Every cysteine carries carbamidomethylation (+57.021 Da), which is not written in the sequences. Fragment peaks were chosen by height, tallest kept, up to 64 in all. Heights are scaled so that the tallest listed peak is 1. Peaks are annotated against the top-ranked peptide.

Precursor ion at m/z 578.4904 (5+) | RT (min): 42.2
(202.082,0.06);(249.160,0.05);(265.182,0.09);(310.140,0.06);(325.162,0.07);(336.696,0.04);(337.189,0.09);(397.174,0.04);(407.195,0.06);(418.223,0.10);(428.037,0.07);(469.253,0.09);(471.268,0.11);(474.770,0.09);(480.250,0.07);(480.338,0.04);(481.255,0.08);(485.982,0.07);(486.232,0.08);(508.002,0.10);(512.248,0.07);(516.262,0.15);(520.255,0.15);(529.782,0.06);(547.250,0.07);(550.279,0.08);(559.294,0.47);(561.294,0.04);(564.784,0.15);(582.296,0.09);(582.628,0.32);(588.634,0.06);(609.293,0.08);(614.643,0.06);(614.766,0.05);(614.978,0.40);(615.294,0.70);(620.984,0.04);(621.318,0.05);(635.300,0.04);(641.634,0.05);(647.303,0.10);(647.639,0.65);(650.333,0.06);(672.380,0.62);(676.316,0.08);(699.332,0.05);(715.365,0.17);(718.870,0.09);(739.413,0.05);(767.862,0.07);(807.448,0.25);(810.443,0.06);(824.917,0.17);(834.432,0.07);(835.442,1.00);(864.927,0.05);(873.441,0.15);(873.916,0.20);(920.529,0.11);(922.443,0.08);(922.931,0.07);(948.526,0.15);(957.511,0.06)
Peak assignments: {"y3": 265.18, "int PPD": 310.14, "b6 2+": 336.70, "int PPSD": 397.17, "int PPPD": 407.20, "b7 2+": 418.22, "b8 2+": 474.77, "y5": 481.26, "y15 3+": 512.25, "b5": 559.29, "y18 3+": 615.29, "y12 2+": 635.30, "y19 3+": 647.64, "y14-H3PO4 2+": 650.33, "b6": 672.38, "y14 2+": 699.33, "y7": 715.37, "y15-H3PO4 2+": 718.87, "y15 2+": 767.86, "a7": 807.45, "y17-H3PO4 2+": 824.92, "b7": 835.44, "y18-H3PO4 2+": 873.44, "y17 2+": 873.92, "a8": 920.53, "y18 2+": 922.44, "b8": 948.53}
Possible identities: {"R[+6.0201]PPSDLYLPPPDHGAPAR[+6.0201]GS[+79.9663]PHSEGGK[+4.0251]": "fairly confident"}
Matched intensity: 63%; Bond coverage: 12 of 26; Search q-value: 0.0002; Protein: Nuclear receptor corepressor 2 (NCOR2, Q9Y618); Taxon: Homo sapiens; Residues the ladder does not order: R1-D5, P11-D12, G14-A15, P16-S20, P21-H22, S23-E24, G25-K27

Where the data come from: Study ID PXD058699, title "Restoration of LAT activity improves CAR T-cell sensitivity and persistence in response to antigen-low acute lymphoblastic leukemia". The origin of the sample is Homo sapiens. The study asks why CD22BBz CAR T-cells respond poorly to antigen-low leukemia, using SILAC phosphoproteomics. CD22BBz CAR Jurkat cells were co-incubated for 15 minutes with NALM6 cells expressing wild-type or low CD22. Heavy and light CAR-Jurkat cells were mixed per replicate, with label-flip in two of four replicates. Sample details: strain: Jurkat (CD22BBz CAR clone) co-incubated with NALM6; material: cells; time: 15 min co-incubation; extract: phosphopeptides (TiO2 and Fe-NTA enrichment); fraction: high pH fraction 6. Cleavage enzyme: trypsin. Precursors were fragmented using HCD; instrument: Q Exactive HF-X.